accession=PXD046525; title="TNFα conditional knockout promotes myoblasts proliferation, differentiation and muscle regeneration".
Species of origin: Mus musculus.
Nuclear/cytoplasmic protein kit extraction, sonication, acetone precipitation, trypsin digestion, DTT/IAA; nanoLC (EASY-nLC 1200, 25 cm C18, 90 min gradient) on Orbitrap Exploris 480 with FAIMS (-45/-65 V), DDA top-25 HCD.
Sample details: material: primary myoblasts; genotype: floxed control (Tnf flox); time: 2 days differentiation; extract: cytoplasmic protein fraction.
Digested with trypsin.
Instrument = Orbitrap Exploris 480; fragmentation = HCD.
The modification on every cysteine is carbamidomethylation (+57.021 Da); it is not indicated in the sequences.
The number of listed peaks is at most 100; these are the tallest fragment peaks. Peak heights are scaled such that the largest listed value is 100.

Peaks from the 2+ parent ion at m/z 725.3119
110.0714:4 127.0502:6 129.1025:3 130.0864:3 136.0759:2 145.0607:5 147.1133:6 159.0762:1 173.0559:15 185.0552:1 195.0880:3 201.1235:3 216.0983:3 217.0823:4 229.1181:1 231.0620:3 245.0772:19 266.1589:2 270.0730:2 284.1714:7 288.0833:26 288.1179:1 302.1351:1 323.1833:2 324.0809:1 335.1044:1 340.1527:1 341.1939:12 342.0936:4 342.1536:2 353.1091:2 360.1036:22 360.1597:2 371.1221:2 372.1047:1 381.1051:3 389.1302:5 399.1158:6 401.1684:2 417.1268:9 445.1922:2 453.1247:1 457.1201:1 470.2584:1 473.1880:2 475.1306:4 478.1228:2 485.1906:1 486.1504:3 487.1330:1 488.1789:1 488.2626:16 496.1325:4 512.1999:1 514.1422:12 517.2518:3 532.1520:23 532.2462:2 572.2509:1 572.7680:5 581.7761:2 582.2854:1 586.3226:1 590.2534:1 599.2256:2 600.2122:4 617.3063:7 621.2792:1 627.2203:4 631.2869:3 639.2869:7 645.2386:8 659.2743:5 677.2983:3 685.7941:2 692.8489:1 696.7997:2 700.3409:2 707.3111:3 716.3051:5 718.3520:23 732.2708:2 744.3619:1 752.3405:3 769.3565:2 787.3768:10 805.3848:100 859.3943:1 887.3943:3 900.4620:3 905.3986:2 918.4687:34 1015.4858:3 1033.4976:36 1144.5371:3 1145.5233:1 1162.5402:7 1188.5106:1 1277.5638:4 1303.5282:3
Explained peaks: 805.3848 -> y7 | 1033.4976 -> y9 | 918.4687 -> y8 | 288.0833 -> b3 | 718.3520 -> y6 | 532.1520 -> b5 | 360.1036 -> int. DDE | 245.0772 -> int. DE | 488.2626 -> y4 | 173.0559 -> b2 | 514.1422 -> b5-H2O | 341.1939 -> y3 | 787.3768 -> y7-H2O | 417.1268 -> b4 | 645.2386 -> b6 | 1162.5402 -> y10 | 284.1714 -> y2 | 639.2869 -> y11++ | 617.3063 -> y5 | 399.1158 -> b4-H2O | 147.1133 -> y1 | 572.7680 -> y10-H2O++ | 716.3051 -> prec-H2O++ | 389.1302 -> a4 | 145.0607 -> a2 | 475.1306 -> int. DDED | 1277.5638 -> y11 | 342.0936 -> int. DDE-H2O | 217.0823 -> int. DE-CO | 110.0714 -> Imm-H | 129.1025 -> y1-H2O | 231.0620 -> int. DD | 1015.4858 -> y9-H2O | 201.1235 -> int. IS | 900.4620 -> y8-H2O | 130.0864 -> y1-NH3 | 517.2518 -> y9++ | 1144.5371 -> y10-H2O | 195.0880 -> int. GH | 270.0730 -> b3-H2O | 581.7761 -> y10++ | 473.1880 -> int. DEDI | 700.3409 -> y6-H2O | 445.1922 -> int. EDIS | 732.2708 -> b7 | 323.1833 -> y3-H2O | 696.7997 -> y12++ | 1145.5233 -> y10-NH3 | 229.1181 -> int. DI
Top hit: GDDEDISTEFGHK (prob. 0.99)
Monoisotopic mass: 1448.6056 Da
Precursor error: +2.5 ppm
From protein: Histidine-rich calcium-binding protein (Hrc, Q9WVE4)
Position in protein: 468-480
Neutral mass: 1448.609 Da
Order taken from the database: none